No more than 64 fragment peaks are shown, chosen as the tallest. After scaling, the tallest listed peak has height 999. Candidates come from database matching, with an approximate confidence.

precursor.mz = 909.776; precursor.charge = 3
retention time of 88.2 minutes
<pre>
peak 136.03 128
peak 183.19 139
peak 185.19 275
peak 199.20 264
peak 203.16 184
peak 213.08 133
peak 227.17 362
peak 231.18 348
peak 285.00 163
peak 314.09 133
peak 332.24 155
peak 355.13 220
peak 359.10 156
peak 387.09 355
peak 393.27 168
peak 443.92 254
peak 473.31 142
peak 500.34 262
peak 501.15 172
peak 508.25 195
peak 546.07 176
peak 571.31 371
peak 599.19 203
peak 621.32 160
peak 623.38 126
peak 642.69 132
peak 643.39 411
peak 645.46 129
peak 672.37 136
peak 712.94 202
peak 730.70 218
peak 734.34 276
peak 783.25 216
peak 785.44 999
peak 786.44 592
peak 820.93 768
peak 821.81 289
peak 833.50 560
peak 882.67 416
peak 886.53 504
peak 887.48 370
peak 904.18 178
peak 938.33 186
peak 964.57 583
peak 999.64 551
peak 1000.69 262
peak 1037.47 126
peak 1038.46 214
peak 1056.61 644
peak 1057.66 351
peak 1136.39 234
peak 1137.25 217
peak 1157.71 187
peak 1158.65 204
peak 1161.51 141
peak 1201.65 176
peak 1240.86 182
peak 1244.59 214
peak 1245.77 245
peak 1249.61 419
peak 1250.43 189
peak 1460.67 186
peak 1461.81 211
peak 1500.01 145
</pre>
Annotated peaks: 332.24 is y2 +K[Carbamidomethyl]K, 785.44 is y6, 393.27 is y6++, 886.53 is y7 +T, 443.92 is y7++, 999.64 is y8 +L, 500.34 is y8++, 1056.61 is y9 +G, 1157.71 is y10 +T, 1244.59 is y11 +S, 1460.67 is y13 +SE, 882.67 is y16++ +FGV, 643.39 is y17+++ +Y, 1136.39 is y20++ +C[Carbamidomethyl]LA, 833.50 is y22+++ +PE, 231.18 is b2 +ET, 213.08 is b2-H2O, 599.19 is b5-H2O, 203.16 is a2, 1249.61 is y22++ or b11-H2O, 904.18 is precursor-H2O+++, 136.03 is immonium Y, 786.44 is y6 13C, 887.48 is y7 13C, 1000.69 is y8 13C, 1057.66 is y9 13C, 1461.81 is y13 13C
Best candidate: ETPEC[Carbamidomethyl]LAYFGVSESTGLTPEQVK[Carbamidomethyl]K 65%; alternatively ETPEC[Carbamidomethyl]LAYFGVSESTGLTPEQVKK[Carbamidomethyl] 5%
The site of the modification is ambiguous.
Observed mass: 2726.306 Da

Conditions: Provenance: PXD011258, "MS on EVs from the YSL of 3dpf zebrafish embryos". Organism(s): Danio rerio. Conditions of this sample: material: extracellular vesicles. Protein cleavage by trypsin. The spectra come from LTQ Orbitrap, and fragmentation was by HCD. MS2 resolution: low (0.5 m/z tolerance).